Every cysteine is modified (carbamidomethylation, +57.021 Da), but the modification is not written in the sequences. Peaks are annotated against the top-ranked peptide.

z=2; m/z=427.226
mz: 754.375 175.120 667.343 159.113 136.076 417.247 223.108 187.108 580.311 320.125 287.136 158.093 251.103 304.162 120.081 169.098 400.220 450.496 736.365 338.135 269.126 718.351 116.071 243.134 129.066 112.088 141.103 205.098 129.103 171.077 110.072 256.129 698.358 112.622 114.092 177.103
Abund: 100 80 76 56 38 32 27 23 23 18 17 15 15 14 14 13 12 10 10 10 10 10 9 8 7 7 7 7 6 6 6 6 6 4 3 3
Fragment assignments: y1 +R 175.120; y2 +Q[Deamidated] 304.162; y3 +L 417.247; y4 +Y 580.311; y5 +S 667.343; y6 +S 754.375; b2 +VS 187.108; y1-NH3 158.093; y2-NH3 287.136; y3-NH3 400.220; y6-H2O 736.365; b2-H2O 169.098; b3-H2O 256.129; a2 159.113; int SY-CO 223.108; int LQ[Deamidated] 243.134; int SY 251.103; int SSY-H2O 320.125; int SSY 338.135; imm R-NH3 112.088; imm Y 136.076
Possible identities:
* VSSYLQ[Deamidated]R: near certain
Calculated monoisotopic mass: 852.4341 Da | Intensity explained: 85% | Bonds covered: 6 of 6 | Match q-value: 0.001 | Protein's organism: Homo sapiens | Measured neutral mass: 852.437 Da | Order not fixed by the main ion series: none

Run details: The sample comes from Homo sapiens. Sample details: material: articular cartilage; extract: deep zone. enzyme=trypsin. MS used: Q Exactive.